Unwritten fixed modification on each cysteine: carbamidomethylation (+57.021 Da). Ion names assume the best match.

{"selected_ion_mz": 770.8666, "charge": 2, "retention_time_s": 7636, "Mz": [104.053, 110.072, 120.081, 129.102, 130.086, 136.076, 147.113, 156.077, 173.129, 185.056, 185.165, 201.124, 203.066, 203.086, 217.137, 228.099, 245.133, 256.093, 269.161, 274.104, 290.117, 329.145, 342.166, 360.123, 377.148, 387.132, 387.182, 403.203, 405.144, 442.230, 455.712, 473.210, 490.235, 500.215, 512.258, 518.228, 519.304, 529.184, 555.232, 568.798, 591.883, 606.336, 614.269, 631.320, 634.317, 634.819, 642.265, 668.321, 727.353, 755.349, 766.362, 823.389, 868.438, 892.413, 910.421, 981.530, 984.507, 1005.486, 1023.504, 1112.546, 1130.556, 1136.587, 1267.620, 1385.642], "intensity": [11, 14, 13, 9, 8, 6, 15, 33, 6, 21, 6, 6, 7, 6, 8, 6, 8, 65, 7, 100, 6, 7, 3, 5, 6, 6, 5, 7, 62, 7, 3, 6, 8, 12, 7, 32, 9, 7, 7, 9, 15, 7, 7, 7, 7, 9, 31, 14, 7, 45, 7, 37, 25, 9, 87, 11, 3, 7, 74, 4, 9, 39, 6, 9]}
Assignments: 156.077 [y1], 269.161 [y2], 519.304 [y4], 606.336 [y5], 766.362 [y6], 823.389 [y7], 910.421 [y8], 455.712 [y8^2+], 1023.504 [y9], 512.258 [y9^2+], 1136.587 [y10], 568.798 [y10^2+], 1267.620 [y11], 634.317 [y11^2+], 203.066 [b2], 274.104 [b3], 405.144 [b4], 518.228 [b5], 1385.642 [b13], 892.413 [y8-H2O], 1005.486 [y9-H2O], 185.056 [b2-H2O], 256.093 [b3-H2O], 387.132 [b4-H2O], 500.215 [b5-H2O], 377.148 [a4], 490.235 [a5], 173.129 [LS-CO internal], 201.124 [LS internal], 203.086 [AM internal], 217.137 [ML-CO internal], 245.133 [ML internal], 290.117 [SAM internal], 403.203 [SAML internal], 104.053 [immonium M], 110.072 [immonium H], 634.819 [y11^2+ M+1]
Putative peptide: DSAMLLSGCSHLLH, probability 0.99
Modifications: only the fixed ones
Elemental formula: C64H105N19O21S2
Intensity explained: 72%
Backbone bonds with an ion: 11 of 13
Organism: Homo sapiens
Observed mass: 1539.719 Da

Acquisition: Taxon: Homo sapiens. Experimental condition: method: Q Exactive, LC-MS/MS. Fragmentation: HCD.